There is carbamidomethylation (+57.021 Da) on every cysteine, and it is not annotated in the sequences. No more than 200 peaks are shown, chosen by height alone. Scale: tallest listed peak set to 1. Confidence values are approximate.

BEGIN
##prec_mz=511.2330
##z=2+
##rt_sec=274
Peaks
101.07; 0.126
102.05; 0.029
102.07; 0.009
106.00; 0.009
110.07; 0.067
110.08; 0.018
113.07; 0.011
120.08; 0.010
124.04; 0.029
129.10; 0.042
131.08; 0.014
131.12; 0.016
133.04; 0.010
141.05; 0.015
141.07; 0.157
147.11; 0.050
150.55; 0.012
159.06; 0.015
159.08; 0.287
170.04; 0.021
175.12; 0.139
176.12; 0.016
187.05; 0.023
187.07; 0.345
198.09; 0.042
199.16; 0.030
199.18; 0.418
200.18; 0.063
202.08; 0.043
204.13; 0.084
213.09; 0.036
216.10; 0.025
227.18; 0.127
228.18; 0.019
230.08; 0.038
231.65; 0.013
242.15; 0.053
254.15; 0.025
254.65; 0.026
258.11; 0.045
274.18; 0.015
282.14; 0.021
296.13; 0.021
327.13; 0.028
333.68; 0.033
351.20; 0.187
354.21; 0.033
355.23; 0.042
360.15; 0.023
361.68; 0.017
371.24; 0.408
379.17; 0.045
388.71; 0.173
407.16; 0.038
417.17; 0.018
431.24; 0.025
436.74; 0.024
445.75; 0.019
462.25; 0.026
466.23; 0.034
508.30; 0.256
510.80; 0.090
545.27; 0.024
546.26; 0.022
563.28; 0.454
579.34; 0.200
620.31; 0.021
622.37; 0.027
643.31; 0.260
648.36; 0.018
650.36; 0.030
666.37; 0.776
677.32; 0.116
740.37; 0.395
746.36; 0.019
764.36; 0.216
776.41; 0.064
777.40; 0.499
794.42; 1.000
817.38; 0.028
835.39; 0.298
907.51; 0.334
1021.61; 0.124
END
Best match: GEASNPDFGK (99%)
Mods: none
Calculated monoisotopic mass: 1020.4512 Da
Intensity explained: 26%
Measured neutral mass: 1020.451 Da
Ions assigned:
147.11,y1
204.13,y2
351.20,y3
466.23,y4
563.28,y5
282.14,y5 2+
677.32,y6
764.36,y7
835.39,y8
187.07,b2
258.11,b3
129.10,y1-H2O
545.27,y5-H2O
546.26,y5-NH3
817.38,y8-H2O
327.13,b4-H2O
159.08,a2
360.15,int PDF
102.05,E immonium
120.08,F immonium

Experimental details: enzyme=trypsin. Instrument = Orbitrap Fusion Lumos.